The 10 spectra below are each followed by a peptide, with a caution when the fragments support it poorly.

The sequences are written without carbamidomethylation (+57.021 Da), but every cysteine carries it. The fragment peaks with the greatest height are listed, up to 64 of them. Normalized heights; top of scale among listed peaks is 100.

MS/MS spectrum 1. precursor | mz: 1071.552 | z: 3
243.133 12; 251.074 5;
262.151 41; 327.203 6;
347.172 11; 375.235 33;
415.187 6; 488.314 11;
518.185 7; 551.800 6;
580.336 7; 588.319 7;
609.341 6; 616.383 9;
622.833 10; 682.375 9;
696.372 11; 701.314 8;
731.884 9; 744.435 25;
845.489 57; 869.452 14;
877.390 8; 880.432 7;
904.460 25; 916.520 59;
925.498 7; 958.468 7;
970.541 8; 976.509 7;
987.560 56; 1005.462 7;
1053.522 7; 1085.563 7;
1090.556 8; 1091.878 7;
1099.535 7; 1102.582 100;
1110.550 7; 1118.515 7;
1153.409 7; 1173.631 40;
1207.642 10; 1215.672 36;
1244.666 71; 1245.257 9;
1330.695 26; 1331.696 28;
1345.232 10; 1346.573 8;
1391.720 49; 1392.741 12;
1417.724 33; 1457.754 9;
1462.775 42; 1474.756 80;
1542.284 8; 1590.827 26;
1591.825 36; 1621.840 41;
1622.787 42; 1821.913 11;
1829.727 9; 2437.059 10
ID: LELAQYREVAAFAQFGSDLDAATQQLLSR at M+1 0.90
Mods: none
Explained peaks:
- 262.15: y2
- 375.24: y3
- 488.31: y4
- 616.38: y5
- 744.44: y6
- 845.49: y7
- 916.52: y8
- 987.56: y9
- 1215.67: y11
- 1330.70: y12
- 1417.72: y13
- 1474.76: y14
- 1621.84: y15
- 243.13: b2
- 1102.58: b9
- 551.80: b9^2+
- 1173.63: b10
- 1244.67: b11
- 622.83: b11^2+
- 1391.72: b12
- 696.37: b12^2+
- 1462.78: b13
- 731.88: b13^2+
- 1590.83: b14
- 869.45: b15^2+
- 970.54: y9-NH3
- 1085.56: b9-NH3
- 347.17: internal-FAQ
- 1331.70: y12 iso1
- 1591.83: b14 iso1

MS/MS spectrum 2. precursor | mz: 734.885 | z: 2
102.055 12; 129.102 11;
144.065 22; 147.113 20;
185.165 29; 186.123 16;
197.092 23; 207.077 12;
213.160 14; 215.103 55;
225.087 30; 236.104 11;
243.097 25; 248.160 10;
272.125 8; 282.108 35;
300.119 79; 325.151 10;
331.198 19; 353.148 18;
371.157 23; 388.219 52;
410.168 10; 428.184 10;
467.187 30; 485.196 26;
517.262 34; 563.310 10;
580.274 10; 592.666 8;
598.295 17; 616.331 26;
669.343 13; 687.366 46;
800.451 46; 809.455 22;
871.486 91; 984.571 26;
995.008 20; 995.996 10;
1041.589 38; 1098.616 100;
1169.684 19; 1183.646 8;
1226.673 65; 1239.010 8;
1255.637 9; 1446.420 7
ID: [+42.0106]-EAGAGGLAIAVEGPSK 0.99
Mods: acetylation on the N-terminus
Explained peaks:
- 147.11: y1
- 331.20: y3
- 388.22: y4
- 517.26: y5
- 616.33: y6
- 687.37: y7
- 800.45: y8
- 871.49: y9
- 984.57: y10
- 1041.59: y11
- 1098.62: y12
- 1226.67: y14
- 243.10: b2
- 300.12: b3
- 371.16: b4
- 485.20: b6
- 129.10: y1-H2O
- 225.09: b2-H2O
- 282.11: b3-H2O
- 353.15: b4-H2O
- 410.17: b5-H2O
- 467.19: b6-H2O
- 580.27: b7-H2O
- 144.07: a1
- 215.10: a2
- 272.13: a3
- 102.06: imm. E

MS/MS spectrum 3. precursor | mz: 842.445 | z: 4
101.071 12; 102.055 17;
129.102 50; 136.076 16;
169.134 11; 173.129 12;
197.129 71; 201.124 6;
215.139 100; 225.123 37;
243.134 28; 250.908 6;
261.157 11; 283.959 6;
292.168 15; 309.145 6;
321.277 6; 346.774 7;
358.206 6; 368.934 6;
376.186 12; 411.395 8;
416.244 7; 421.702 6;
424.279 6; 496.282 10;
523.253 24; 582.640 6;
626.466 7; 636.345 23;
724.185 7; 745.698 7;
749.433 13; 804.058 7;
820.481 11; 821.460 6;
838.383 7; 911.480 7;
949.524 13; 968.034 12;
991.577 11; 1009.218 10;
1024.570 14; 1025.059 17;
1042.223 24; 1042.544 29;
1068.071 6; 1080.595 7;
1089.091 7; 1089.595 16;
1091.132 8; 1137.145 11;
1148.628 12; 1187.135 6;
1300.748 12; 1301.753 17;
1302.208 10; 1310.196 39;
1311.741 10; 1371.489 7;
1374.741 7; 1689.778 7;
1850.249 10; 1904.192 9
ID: [+42.0106]-SIVDYKPNLDLLEQQHQLIQEALIFDNK 0.90
Mods: acetylation on the N-terminus
Explained peaks:
- 261.16: y2
- 376.19: y3
- 523.25: y4
- 636.35: y5
- 749.43: y6
- 1310.20: y22^2+
- 1009.22: y25^3+
- 1042.22: y26^3+
- 243.13: b2
- 1089.09: b18^2+
- 129.10: y1-H2O
- 1025.06: y17-H2O^2+
- 225.12: b2-H2O
- 102.06: a1
- 215.14: a2
- 101.07: imm. Q
- 136.08: imm. Y
- 1089.60: b18^2+ iso1

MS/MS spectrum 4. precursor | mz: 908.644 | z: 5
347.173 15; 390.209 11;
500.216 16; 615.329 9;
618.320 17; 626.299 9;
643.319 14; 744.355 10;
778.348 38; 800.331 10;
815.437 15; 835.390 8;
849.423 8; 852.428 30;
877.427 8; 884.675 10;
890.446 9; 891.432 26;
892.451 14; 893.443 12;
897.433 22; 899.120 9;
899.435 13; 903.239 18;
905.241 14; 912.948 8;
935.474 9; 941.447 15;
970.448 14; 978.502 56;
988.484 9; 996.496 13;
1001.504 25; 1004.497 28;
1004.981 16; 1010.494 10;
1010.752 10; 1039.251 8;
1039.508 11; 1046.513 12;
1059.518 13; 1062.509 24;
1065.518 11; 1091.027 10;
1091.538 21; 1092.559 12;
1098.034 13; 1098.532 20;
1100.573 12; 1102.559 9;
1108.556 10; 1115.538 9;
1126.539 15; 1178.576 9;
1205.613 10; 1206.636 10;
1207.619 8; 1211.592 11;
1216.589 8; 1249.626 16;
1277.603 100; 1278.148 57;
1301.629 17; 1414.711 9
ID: [+42.0106]-CLKDGAGDVAFVKHSTIFENLANKADRDQYELLCLDNTR 0.60
Explained peaks:
- 390.21: y3
- 618.32: y5
- 778.35: y6
- 891.43: y7
- 941.45: y15^2+
- 1062.51: y17^2+
- 1098.03: y18^2+
- 1211.59: y20^2+
- 1059.52: b19^2+
- 912.95: b17-NH3^2+
- 905.24: precursor-NH3^5+
- 1098.53: y18^2+ iso1

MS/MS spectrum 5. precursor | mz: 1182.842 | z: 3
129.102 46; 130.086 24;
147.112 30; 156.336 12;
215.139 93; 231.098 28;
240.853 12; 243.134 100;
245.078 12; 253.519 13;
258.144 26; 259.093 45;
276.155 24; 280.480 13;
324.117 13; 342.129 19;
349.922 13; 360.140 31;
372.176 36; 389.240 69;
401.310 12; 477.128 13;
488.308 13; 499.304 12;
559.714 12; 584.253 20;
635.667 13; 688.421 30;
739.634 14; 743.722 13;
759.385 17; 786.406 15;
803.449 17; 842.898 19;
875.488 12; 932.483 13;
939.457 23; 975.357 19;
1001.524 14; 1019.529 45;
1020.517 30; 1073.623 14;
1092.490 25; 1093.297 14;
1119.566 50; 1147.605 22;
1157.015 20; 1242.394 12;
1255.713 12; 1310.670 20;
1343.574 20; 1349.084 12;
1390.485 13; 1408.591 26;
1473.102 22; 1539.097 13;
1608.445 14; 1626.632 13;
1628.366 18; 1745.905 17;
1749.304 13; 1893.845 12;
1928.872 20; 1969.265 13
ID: LEEETEEDEEEKEQDEDEYKSEDLSVLEK at M+1 0.75 / LEEETEEDEEEKEQ[+0.9840]DEDEYKSEDLSVLEK 0.15
Either deamidation, or the instrument picked a heavier isotope.
Explained peaks (best match):
- 147.11: y1
- 276.16: y2
- 389.24: y3
- 488.31: y4
- 688.42: y6
- 803.45: y7
- 932.48: y8
- 1019.53: y9
- 1147.61: y10
- 1310.67: y11
- 1157.02: y19^2+
- 1343.57: y22^2+
- 243.13: b2
- 372.18: b3
- 129.10: y1-H2O
- 130.09: y1-NH3
- 258.14: y2-H2O
- 1001.52: y9-H2O
- 584.25: b5-H2O
- 215.14: a2
- 231.10: internal-ET
- 245.08: internal-ED
- 259.09: internal-EE
- 342.13: internal-EET-H2O
- 360.14: internal-EET

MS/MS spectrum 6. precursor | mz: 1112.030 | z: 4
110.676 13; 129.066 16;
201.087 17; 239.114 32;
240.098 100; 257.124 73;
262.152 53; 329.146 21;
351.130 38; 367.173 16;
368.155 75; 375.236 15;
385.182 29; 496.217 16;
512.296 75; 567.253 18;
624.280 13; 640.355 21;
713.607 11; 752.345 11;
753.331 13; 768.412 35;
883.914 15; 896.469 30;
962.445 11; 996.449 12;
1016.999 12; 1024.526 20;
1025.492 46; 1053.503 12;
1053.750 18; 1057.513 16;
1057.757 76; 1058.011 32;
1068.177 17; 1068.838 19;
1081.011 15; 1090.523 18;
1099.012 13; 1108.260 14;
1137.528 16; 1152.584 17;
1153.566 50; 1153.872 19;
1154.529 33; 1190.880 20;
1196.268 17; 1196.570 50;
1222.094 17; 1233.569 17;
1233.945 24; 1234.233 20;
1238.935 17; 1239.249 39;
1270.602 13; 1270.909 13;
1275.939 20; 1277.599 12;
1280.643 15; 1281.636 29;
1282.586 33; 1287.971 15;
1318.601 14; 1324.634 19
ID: AEQQQQQQQQQQQQHQHQQQQQQQQQQQQQQHLSR at M+1 0.60
Explained peaks:
- 262.15: y2
- 375.24: y3
- 512.30: y4
- 640.36: y5
- 768.41: y6
- 896.47: y7
- 1024.53: y8
- 1152.58: y9
- 1280.64: y10
- 201.09: b2
- 329.15: b3
- 567.25: b5-H2O
- 385.18: internal-QQQ
- 1281.64: y10 iso1

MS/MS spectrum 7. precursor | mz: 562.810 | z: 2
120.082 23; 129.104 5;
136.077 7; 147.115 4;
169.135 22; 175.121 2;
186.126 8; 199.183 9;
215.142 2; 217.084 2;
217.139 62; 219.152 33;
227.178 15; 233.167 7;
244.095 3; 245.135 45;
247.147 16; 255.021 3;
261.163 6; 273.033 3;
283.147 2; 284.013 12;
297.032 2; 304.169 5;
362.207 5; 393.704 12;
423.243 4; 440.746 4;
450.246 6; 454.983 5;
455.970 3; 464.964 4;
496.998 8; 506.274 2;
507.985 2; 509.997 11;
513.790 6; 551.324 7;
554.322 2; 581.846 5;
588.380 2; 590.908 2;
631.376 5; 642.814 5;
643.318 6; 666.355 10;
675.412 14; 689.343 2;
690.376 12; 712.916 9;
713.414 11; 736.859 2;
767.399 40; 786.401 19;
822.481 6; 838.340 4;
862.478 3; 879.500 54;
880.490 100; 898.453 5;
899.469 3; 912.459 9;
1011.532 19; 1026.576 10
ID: IMITDFGLSK 0.99
Mods: none
Explained peaks:
- 147.12: y1
- 551.32: y5
- 666.36: y6
- 767.40: y7
- 880.49: y8
- 440.75: y8^2+
- 1011.53: y9
- 506.27: y9^2+
- 245.14: b2
- 129.10: y1-H2O
- 862.48: y8-H2O
- 217.14: a2
- 215.14: internal-IT
- 217.08: internal-TD
- 120.08: imm. F

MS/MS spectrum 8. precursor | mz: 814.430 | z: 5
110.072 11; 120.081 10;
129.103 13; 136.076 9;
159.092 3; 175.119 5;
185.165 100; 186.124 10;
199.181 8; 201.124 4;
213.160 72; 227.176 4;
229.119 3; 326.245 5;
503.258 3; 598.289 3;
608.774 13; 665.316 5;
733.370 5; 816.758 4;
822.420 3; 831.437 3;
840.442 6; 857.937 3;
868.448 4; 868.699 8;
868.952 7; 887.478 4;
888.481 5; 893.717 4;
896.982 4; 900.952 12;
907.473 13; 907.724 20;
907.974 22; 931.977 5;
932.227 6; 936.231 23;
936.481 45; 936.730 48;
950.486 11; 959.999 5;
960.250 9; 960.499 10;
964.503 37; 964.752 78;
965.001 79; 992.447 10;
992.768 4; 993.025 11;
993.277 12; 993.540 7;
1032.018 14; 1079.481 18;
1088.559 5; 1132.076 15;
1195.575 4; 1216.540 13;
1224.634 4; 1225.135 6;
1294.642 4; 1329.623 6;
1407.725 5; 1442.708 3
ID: VLLDGVQNPRAEDLVGKSLYVSATVILHSGSDMVQAER at M+1 0.65 / VLLDGVQN[+0.9840]PRAEDLVGKSLYVSATVILHSGSDMVQAER 0.20 / VLLDGVQ[+0.9840]NPRAEDLVGKSLYVSATVILHSGSDMVQAER 0.05
Explained peaks (best match):
- 175.12: y1
- 503.26: y4
- 733.37: y6
- 992.45: y9
- 1079.48: y10
- 1216.54: y11
- 608.77: y11^2+
- 1329.62: y12
- 665.32: y12^2+
- 1442.71: y13
- 900.95: y17^2+
- 950.49: y18^2+
- 1032.02: y19^2+
- 1088.56: y20^2+
- 1132.08: y21^2+
- 1224.63: y23^2+
- 816.76: y23^3+
- 887.48: y25^3+
- 213.16: b2
- 326.25: b3
- 1407.73: b13
- 185.17: a2
- 110.07: imm. H
- 136.08: imm. Y
- 1225.14: y23^2+ iso1

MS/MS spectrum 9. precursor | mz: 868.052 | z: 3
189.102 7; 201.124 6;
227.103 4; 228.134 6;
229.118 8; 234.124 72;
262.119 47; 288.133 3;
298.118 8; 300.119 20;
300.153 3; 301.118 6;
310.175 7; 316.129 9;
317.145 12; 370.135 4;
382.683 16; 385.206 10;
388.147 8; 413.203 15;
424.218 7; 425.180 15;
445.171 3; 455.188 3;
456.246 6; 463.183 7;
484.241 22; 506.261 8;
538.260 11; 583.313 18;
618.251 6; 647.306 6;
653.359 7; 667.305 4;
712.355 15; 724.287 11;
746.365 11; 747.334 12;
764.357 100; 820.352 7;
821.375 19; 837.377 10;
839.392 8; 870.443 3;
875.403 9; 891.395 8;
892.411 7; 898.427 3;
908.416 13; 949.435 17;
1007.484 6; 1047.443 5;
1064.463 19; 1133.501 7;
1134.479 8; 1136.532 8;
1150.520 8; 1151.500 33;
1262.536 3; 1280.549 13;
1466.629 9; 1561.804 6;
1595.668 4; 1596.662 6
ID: [+42.0106]-GFYPSDISVEWESNGQPENNYK 0.90
Mods: acetylation on the N-terminus
Explained peaks:
- 310.18: y2
- 424.22: y3
- 538.26: y4
- 667.31: y5
- 764.36: y6
- 382.68: y6^2+
- 892.41: y7
- 949.44: y8
- 1150.52: y10
- 747.33: y6-NH3
- 1262.54: y11-NH3
- 891.40: b8-H2O
- 300.12: internal-PSD
- 388.15: internal-ESNG
- 413.20: internal-PSDI
- 445.17: internal-EWE
- 455.19: internal-PENN
- 463.18: internal-YPSD
- 618.25: internal-PENNY

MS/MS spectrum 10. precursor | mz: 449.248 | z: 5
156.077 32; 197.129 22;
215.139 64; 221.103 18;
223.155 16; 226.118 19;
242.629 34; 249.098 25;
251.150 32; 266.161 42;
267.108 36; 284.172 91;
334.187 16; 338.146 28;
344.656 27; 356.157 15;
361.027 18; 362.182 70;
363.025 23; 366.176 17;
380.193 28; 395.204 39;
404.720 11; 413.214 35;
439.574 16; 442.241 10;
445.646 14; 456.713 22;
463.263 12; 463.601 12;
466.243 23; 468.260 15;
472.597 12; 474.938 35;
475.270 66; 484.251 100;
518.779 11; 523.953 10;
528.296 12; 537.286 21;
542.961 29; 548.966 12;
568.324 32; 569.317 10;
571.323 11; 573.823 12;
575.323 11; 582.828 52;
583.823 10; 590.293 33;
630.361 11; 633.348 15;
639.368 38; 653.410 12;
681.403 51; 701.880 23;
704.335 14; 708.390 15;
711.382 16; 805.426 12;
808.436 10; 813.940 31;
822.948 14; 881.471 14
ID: ELHLDNNKLTRVPGGLAEHK at M+1 0.90
Mods: none
Explained peaks:
- 284.17: y2
- 413.21: y3
- 484.25: y4
- 242.63: y4^2+
- 711.38: y7
- 808.44: y8
- 404.72: y8^2+
- 582.83: y11^2+
- 639.37: y12^2+
- 380.19: b3
- 822.95: b15^2+
- 548.97: b15^3+
- 266.16: y2-H2O
- 395.20: y3-H2O
- 466.24: y4-H2O
- 573.82: y11-H2O^2+
- 630.36: y12-H2O^2+
- 362.18: b3-H2O
- 475.27: b4-H2O
- 590.29: b5-H2O
- 704.34: b6-H2O
- 708.39: b12-H2O^2+
- 813.94: b15-H2O^2+
- 215.14: a2
- 445.65: precursor-NH3^5+
- 197.13: internal-VP
- 223.16: internal-LH-CO
- 249.10: internal-EH-H2O
- 251.15: internal-LH
- 267.11: internal-EH
- 338.15: internal-AEH
- 366.18: internal-HLD

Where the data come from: Sample: Homo sapiens. Enzyme: trypsin. Fragmentation type: HCD.